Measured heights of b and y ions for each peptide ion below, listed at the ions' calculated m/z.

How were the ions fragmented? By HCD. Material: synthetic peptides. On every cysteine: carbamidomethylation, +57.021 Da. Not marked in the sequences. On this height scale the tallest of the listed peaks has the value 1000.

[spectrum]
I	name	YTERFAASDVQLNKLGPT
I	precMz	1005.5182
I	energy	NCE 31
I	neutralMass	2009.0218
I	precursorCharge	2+
No.;mz;norm. int.;label
1;217.12;234;y2
2;265.12;12;b2
3;274.14;85;y3
4;387.22;42;y4
5;515.32;173;y5
6;521.24;82;b9^2
7;550.26;63;b4
8;570.77;60;b10^2
9;629.36;93;y6
10;634.80;136;b11^2
11;691.34;50;b12^2
12;697.33;37;b5
13;742.45;54;y7
14;748.36;38;b13^2
15;768.37;94;b6
16;808.94;40;y15^2
17;812.41;103;b14^2
18;839.40;119;b7
19;868.95;1000;b15^2
20;870.50;28;y8
21;873.46;22;y16^2
22;897.46;588;b16^2
23;926.44;56;b8
24;945.99;35;b17^2
25;969.57;70;y9
26;1041.46;375;b9
27;1140.53;218;b10
28;1171.63;23;y11
29;1242.67;19;y12
30;1268.59;310;b11
31;1381.67;233;b12
32;1495.72;195;b13
33;1623.81;61;b14
34;1793.92;20;b16

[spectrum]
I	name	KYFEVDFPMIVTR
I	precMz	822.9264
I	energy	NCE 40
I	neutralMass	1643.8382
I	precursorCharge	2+
No.;mz;norm. int.;label
1;175.12;583;y1
2;276.17;92;y2
3;292.17;105;b2
4;375.24;66;y3
5;439.23;49;b3
6;488.32;56;y4
7;619.36;50;y5
8;716.41;413;y6
9;782.37;30;b6
10;863.48;1000;y7
11;978.51;337;y8
12;1077.58;213;y9
13;1206.62;173;y10
14;1353.69;140;y11
15;1516.75;32;y12

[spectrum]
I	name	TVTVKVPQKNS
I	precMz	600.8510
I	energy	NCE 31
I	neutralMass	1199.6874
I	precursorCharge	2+
No.;mz;norm. int.;label
1;201.12;711;b2
2;220.09;150;y2
3;302.17;266;b3
4;348.19;189;y3
5;400.73;71;y7^2
6;401.24;83;b4
7;476.25;33;y4
8;500.79;288;y9^2
9;529.33;53;b5
10;548.33;134;b10^2
11;550.33;62;y10^2
12;573.30;1000;y5
13;628.40;456;b6
14;672.37;279;y6
15;800.46;356;y7
16;853.51;102;b8
17;899.53;189;y8
18;981.61;33;b9
19;1000.58;740;y9

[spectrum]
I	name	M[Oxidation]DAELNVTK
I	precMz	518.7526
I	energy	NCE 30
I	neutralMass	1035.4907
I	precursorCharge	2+
No.;mz;norm. int.;label
1;147.11;550;y1
2;248.16;697;y2
3;263.07;792;b2
4;334.11;436;b3
5;347.23;230;y3
6;461.27;581;y4
7;463.15;160;b4
8;574.36;756;y5
9;576.23;22;b5
10;690.28;73;b6
11;703.40;874;y6
12;774.44;1000;y7
13;789.34;35;b7
14;889.46;525;y8

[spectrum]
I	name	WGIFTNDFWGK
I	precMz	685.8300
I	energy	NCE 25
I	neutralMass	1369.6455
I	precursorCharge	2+
No.;mz;norm. int.;label
1;147.11;53;y1
2;204.13;330;y2
3;244.11;965;b2
4;357.19;454;b3
5;390.21;187;y3
6;434.20;3;y7^2
7;504.26;57;b4
8;507.74;29;y8^2
9;537.28;125;y4
10;564.28;57;y9^2
11;605.31;16;b5
12;652.31;90;y5
13;719.35;8;b6
14;766.35;232;y6
15;834.38;29;b7
16;867.40;482;y7
17;981.45;20;b8
18;1014.47;1000;y8
19;1127.55;199;y9
20;1167.53;23;b9
21;1184.57;317;y10
22;1224.55;15;b10

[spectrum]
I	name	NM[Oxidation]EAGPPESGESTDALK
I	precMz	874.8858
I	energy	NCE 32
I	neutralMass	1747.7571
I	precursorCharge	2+
No.;mz;norm. int.;label
1;147.11;311;y1
2;260.20;252;y2
3;262.09;184;b2
4;331.23;312;y3
5;391.13;186;b3
6;446.26;195;y4
7;462.17;131;b4
8;547.31;119;y5
9;567.27;96;y11^2
10;616.24;147;b6
11;634.34;349;y6
12;763.38;92;y7
13;820.40;400;y8
14;842.33;120;b8
15;907.44;547;y9
16;929.37;97;b9
17;1036.48;69;y10
18;1133.53;1000;y11
19;1418.54;65;b14

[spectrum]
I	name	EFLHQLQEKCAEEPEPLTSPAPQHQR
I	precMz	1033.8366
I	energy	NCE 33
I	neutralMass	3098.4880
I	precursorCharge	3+
No.;mz;norm. int.;label
1;175.12;120;y1
2;277.12;109;b2
3;333.18;82;y5^2
4;440.24;122;y3
5;527.26;214;b4
6;655.32;330;b5
7;665.35;409;y5
8;768.40;301;b6
9;833.44;1000;y7
10;870.41;92;b14^2
11;896.46;145;b7
12;920.47;588;y8
13;1021.52;475;y9
14;1025.51;276;b8
15;1134.60;151;y10
16;1231.65;961;y11
17;1457.75;466;y13